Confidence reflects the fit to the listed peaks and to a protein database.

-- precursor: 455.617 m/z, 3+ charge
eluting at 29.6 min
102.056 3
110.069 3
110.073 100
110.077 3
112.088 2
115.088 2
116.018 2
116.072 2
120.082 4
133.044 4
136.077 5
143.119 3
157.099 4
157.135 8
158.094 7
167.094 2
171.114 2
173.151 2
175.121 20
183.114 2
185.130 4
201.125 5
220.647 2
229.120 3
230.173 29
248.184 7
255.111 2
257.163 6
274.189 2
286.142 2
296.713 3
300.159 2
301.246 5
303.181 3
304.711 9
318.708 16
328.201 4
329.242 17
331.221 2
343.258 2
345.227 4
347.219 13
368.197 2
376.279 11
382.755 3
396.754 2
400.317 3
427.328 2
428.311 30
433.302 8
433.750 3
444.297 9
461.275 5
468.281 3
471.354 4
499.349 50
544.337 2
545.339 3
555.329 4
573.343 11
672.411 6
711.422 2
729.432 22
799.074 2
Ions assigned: y1 +R (175.121); y2 +V (274.189); y3 +A (345.227); y4 +V (444.297); y5 +E (573.343); y6 +V (672.411); y7 +G (729.432); y8^2 +H (433.750); b1 +(+229.16)-V (329.242); b2 +V (428.311); b3 +A (499.349); b4^2 +H (318.708); b5^2 +G (347.219); b6^2 +V (396.754); b7^2 +E (461.275); y1-NH3 (158.094); y2-NH3 (257.163); y3-NH3 (328.201); y5-H2O (555.329); y7-H2O (711.422); a1 (301.246); a2 (400.317); a3 (471.354); VA-CO internal (143.119); GV internal (157.099); VA internal (171.114); VE-CO internal (201.125); VE internal (229.120); GVE internal (286.142); EVA internal (300.159); imm E (102.056); imm H (110.073); imm R-NH3 (112.088); intact tag (230.173)
Best hit: (+229.16)-VVAHGVEVAVR
Probability correct: 0.99
Runners-up: none close
Modified residues: a TMT 6/10/11-plex tag on the N-terminus
Elemental formula: C58[13C]4H106N17[15N]O16
Calculated monoisotopic mass: 1363.8139 Da
Intensity explained: 79%
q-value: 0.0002
Neutral mass: 1363.829 Da

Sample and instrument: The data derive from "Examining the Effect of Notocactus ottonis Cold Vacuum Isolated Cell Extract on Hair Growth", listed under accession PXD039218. Experimental condition: organism: Mus musculus; material: skin; treatment: vehicle (propylene glycol, ethanol, water); time: 1 week; fraction: 4. The digest was prepared with trypsin. MS/MS on Q Exactive, fragmentation by HCD.